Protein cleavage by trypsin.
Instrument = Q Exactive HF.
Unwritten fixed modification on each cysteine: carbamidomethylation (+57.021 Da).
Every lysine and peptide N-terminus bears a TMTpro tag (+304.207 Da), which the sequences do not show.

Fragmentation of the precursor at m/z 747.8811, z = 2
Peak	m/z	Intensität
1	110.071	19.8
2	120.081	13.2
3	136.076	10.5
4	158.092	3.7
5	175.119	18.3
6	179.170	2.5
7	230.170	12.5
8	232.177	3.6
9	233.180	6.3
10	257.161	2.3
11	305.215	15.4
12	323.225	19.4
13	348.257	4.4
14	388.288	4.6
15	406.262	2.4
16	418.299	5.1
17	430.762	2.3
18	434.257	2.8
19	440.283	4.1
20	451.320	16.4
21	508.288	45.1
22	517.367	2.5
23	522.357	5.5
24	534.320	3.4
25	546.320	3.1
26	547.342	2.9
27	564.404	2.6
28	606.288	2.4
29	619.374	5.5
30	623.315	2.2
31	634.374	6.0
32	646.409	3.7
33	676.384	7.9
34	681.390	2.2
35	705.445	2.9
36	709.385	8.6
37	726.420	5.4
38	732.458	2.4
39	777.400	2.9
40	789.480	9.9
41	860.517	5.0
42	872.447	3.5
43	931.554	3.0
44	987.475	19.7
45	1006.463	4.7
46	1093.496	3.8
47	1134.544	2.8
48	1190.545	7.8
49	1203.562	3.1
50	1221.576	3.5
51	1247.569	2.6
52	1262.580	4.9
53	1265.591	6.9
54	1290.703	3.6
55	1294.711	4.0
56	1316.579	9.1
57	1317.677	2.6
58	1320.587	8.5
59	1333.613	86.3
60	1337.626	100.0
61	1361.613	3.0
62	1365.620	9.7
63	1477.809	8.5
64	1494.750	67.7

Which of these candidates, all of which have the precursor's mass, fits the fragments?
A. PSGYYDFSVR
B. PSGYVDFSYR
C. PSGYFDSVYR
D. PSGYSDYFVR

The answer is A, PSGYYDFSVR. Matched ions (b and y): 11 for A, 5 for B, 5 for C and 6 for D.

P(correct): 99%
Ion assignments: 175.119 is y1, 508.288 is y4, 623.315 is y5, 1006.463 is y8, 1093.496 is y9, 546.320 is b3, 709.385 is b4, 872.447 is b5, 987.475 is b6, 1134.544 is b7, 1221.576 is b8, 158.092 is y1-NH3, 257.161 is y2-NH3, 606.288 is y5-NH3, 1203.562 is b8-H2O, 681.390 is a4, 1494.750 is parent, 120.081 is immonium F, 136.076 is immonium Y, 305.215 is whole tag